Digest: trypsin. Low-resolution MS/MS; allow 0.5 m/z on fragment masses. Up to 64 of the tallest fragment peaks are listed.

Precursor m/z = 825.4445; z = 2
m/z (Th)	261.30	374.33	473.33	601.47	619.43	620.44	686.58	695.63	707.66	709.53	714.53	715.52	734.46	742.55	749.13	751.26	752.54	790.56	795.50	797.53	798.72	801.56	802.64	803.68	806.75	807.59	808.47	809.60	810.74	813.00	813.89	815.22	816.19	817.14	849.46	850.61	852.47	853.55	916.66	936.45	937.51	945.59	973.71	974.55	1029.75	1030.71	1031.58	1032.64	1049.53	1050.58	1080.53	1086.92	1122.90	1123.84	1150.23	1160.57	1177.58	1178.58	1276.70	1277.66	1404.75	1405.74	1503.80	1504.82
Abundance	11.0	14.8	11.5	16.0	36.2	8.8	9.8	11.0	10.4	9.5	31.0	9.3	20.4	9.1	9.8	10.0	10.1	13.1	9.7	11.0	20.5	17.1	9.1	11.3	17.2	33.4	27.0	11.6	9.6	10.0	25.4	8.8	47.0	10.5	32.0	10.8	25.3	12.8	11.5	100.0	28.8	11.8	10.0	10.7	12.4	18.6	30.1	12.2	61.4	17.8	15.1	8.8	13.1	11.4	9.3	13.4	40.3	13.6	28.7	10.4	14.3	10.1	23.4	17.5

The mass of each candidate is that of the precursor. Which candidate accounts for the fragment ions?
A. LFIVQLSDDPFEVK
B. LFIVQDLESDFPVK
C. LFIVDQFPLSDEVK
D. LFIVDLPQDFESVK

Candidate A.

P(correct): 99%
Ions assigned:
261.30  b2
374.33  b3
473.33  b4
601.47  b5
619.43  y5
620.44  y5 13C
686.58  a6 or y12-H2O 2+
695.63  y12 2+
714.53  b6
715.52  b6 13C
734.46  y6
801.56  b7
802.64  b7 13C
816.19  p-H2O 2+
849.46  y7
850.61  y7 13C
916.66  b8
936.45  y8
937.51  y8 13C
1031.58  b9
1032.64  b9 13C
1049.53  y9
1050.58  y9 13C
1160.57  y10-NH3
1177.58  y10
1178.58  y10 13C
1276.70  y11
1277.66  y11 13C
1404.75  b12
1405.74  b12 13C
1503.80  b13
1504.82  b13 13C